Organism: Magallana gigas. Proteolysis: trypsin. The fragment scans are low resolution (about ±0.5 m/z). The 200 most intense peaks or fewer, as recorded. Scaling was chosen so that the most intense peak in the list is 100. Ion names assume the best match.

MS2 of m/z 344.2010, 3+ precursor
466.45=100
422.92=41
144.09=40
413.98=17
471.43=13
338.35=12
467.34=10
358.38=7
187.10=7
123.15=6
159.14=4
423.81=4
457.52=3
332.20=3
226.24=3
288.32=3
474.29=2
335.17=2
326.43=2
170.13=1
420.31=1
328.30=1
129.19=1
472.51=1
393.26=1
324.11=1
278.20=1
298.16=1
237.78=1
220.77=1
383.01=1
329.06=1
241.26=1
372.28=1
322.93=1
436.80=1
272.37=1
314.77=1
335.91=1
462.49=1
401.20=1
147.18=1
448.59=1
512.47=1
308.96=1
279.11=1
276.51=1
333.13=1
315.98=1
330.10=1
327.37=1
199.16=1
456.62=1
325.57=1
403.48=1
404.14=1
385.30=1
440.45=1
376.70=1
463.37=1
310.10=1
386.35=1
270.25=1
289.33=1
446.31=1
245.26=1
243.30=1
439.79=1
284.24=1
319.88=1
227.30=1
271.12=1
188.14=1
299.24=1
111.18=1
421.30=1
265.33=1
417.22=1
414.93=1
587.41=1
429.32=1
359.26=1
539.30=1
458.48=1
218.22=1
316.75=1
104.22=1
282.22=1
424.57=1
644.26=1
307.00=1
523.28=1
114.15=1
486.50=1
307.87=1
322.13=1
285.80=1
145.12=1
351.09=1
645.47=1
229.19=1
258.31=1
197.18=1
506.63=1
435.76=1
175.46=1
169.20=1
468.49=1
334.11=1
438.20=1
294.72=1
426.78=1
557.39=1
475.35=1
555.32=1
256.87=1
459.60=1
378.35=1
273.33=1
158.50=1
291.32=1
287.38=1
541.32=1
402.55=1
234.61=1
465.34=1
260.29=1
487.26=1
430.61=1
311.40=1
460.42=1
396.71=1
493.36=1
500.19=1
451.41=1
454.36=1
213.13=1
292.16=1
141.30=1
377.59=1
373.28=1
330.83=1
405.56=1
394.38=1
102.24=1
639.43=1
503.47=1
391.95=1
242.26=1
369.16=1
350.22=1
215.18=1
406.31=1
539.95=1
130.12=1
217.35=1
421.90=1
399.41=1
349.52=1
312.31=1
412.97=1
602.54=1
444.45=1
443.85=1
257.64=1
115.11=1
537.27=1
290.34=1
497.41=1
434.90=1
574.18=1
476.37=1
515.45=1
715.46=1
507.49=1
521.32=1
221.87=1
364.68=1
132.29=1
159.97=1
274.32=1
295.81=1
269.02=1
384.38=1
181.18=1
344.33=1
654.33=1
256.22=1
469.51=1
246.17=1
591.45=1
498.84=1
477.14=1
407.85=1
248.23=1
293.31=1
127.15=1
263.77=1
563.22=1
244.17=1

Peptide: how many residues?
Its length is 9 residues.

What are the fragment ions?
y4 at 474.29, y6++ +LK at 358.38, y7++ +E at 422.92, y8++ +S at 466.45, b2 +VS at 187.10, y7-H2O++ at 413.98, a2 at 159.14, precursor-H2O+++ at 338.35, y4 isotope at 475.35

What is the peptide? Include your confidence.
VSELKGEIR
Estimated confidence: 99%
Other candidates: none found